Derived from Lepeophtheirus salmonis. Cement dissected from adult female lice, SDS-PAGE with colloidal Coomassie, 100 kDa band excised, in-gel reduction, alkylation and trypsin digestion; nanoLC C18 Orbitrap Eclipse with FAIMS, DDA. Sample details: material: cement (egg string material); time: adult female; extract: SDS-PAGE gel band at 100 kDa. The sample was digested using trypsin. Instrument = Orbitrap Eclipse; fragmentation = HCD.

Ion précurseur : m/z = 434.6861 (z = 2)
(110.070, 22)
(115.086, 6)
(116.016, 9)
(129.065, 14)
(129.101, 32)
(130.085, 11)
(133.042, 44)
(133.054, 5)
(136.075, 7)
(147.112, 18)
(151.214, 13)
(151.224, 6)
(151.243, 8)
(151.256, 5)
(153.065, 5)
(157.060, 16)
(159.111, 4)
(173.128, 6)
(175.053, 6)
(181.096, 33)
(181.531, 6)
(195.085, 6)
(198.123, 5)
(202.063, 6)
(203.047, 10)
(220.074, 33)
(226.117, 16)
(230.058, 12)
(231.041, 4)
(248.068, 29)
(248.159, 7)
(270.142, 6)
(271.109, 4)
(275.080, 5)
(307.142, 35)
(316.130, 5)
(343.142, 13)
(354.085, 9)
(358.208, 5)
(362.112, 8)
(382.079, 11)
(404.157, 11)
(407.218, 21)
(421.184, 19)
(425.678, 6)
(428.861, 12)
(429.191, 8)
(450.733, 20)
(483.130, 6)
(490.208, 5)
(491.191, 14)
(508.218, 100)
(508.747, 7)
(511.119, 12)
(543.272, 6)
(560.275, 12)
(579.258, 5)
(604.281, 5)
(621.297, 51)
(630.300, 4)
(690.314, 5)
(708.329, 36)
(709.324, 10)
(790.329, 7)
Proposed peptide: C(cam)SISNC(cam)K (confidence 99%)
Modified residues: carbamidomethylation on C1 and carbamidomethylation on C6
Precursor error: -0.3 ppm
Matched intensity: 55%
Backbone bonds with an ion: 6 of 6
Neutral mass: 867.358 Da
Fragment assignments:
- 147.112: y1 +K
- 307.142: y2 +C(cam)
- 421.184: y3 +N
- 508.218: y4 +S
- 621.297: y5 +I
- 708.329: y6 +S
- 248.068: b2 +C(cam)S
- 129.101: y1-H2O
- 130.085: y1-NH3
- 404.157: y3-NH3
- 490.208: y4-H2O
- 491.191: y4-NH3
- 690.314: y6-H2O
- 230.058: b2-H2O
- 343.142: b3-H2O
- 133.042: a1
- 220.074: a2
- 425.678: p-H2O++
- 275.080: int NC(cam)
- 362.112: int SNC(cam)